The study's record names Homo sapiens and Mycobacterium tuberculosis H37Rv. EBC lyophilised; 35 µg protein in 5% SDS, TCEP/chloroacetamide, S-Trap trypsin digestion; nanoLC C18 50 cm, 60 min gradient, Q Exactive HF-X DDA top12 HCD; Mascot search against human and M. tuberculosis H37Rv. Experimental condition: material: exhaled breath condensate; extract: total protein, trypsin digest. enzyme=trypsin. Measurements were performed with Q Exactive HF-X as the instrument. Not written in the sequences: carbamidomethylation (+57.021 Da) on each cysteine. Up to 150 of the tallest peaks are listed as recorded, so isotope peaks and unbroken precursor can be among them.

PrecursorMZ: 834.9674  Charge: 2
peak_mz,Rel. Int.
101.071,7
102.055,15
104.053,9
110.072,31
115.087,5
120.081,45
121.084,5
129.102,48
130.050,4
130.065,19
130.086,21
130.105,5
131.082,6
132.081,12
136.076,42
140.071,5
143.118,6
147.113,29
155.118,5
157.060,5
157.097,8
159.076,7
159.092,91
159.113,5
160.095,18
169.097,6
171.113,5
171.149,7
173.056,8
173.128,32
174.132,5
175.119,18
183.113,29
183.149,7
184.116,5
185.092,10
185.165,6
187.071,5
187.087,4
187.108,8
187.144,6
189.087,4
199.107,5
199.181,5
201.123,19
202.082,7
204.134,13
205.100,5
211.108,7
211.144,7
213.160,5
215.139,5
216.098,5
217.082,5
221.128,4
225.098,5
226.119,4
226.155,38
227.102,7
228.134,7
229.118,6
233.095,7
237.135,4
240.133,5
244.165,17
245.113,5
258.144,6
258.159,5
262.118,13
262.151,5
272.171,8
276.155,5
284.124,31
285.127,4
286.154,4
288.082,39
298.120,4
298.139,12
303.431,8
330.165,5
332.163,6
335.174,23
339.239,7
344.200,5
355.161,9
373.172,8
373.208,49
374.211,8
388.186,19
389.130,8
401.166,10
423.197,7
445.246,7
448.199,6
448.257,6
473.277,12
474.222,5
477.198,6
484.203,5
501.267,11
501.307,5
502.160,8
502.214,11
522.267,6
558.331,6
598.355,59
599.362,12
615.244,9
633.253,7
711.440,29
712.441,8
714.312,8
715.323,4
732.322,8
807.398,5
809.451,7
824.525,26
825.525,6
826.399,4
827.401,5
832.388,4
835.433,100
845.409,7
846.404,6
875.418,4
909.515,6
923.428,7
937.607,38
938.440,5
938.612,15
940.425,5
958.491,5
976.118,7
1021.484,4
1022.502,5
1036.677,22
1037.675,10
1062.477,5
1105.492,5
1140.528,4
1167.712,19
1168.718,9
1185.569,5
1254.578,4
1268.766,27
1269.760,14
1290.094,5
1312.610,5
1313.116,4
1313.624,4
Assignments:
ion	m/z
y5	598.355
y3	373.208
y1-H2O	129.102
b3	288.082
y8	937.607
y6	711.440
y1	147.113
y11	1268.766
y7	824.525
y9	1036.677
y1-NH3	130.086
y10	1167.712
y8 iso1	938.612
immonium E	102.055
y11 iso1	1269.760
y5 iso1	599.362
b5	502.214
y9 iso1	1037.675
b4	401.166
b6-H2O	615.244
y10 iso1	1168.718
immonium M	104.053
b2	173.056
a4	373.172
b7-H2O	714.312
y6 iso1	712.441
y3 iso1	374.211
b7	732.322
internal LPK	339.239
b6	633.253
b8	845.409
internal ITMV	445.246
y7 iso1	825.525
internal TMV	332.163
y2-H2O	258.144
internal DIT	330.165
internal MVL	344.200
y4	501.307
y2	276.155
a5	474.222
b8-H2O	827.401
b9	958.491
b5-H2O	484.203
Rank 1: GDDITMVLILPKPEK
Posterior probability: 99%
Lower-ranked matches: none
Mods: none
Molecular formula: C75H129N17O23S
Precursor error: +2.1 ppm
Bonds covered: 13 of 14
Taxon: Homo sapiens
Observed mass: 1667.920 Da
Residues the ladder does not order: G1-D2